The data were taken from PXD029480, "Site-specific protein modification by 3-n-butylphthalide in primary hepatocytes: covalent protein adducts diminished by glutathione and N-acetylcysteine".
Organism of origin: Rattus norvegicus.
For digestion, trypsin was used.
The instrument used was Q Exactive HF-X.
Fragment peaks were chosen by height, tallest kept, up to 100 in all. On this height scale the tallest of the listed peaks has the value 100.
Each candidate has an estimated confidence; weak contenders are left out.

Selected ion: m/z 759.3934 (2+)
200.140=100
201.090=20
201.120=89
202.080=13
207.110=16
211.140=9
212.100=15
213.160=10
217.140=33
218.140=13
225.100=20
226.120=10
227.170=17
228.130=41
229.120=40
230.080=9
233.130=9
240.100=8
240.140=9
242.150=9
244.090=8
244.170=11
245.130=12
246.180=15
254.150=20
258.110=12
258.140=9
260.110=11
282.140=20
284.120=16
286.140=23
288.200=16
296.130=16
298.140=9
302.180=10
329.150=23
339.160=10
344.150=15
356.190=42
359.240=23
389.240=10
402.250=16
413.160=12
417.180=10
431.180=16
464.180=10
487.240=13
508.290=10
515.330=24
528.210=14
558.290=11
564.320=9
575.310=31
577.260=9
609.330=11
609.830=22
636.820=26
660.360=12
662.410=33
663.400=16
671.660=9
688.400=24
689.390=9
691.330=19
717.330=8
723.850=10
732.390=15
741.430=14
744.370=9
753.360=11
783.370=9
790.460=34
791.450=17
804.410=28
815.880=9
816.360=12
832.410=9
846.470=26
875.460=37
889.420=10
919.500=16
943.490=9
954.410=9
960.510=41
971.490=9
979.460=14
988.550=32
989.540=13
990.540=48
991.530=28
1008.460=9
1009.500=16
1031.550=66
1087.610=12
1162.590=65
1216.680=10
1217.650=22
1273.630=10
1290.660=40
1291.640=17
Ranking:
1. NIQMANSAISEALR - 99%
Modifications: none
Monoisotopic mass: 1516.7668 Da
Precursor mass error: +3.6 ppm
Bonds covered: 9 of 13
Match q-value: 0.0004
Observed mass: 1516.772 Da
Cleavage: one end was not made by the enzyme
Order taken from the database: N1-I2, S7-A8, S10-E11, L13-R14
Assignments: 200.140 a2, 228.130 b2, 288.200 y2, 339.160 b3-NH3, 356.190 b3, 359.240 y3, 487.240 b4, 558.290 y5-NH3, 575.310 y5, 636.820 y12-H2O++, 688.400 y6, 741.430 y7-H2O, 846.470 y8, 943.490 y9-NH3, 960.510 y9, 1031.550 y10, 1162.590 y11, 1273.630 y12-NH3, 1290.660 y12